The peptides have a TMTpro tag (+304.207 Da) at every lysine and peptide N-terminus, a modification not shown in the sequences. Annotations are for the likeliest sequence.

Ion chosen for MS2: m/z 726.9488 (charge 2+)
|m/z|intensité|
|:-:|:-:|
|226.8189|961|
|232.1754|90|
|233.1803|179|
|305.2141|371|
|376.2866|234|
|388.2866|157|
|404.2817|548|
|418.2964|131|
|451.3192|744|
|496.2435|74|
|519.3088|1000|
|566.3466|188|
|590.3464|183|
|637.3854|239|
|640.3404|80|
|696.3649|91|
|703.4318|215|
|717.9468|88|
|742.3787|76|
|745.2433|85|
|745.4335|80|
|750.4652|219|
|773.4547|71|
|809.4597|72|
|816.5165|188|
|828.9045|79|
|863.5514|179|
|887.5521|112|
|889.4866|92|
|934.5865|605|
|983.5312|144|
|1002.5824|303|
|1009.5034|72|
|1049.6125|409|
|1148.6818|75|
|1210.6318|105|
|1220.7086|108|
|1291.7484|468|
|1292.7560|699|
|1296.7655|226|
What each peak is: y1 451.3192, y2 566.3466, y3 637.3854, y4 750.4652, y5 863.5514, y6 934.5865, y7 1049.6125, b1 404.2817, b2 519.3088, b3 590.3464, b4 703.4318, b5 816.5165, b6 887.5521, b7 1002.5824, a1 376.2866, parent-H2O++ 717.9468, tag ion 305.2141
Likeliest peptide: VN[+0.9840]ALLADK 99%
Mods: deamidation on N2; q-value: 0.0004; Precursor neutral mass: 1451.883 Da

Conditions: Protease used: trypsin. Instrument: Orbitrap Fusion Lumos.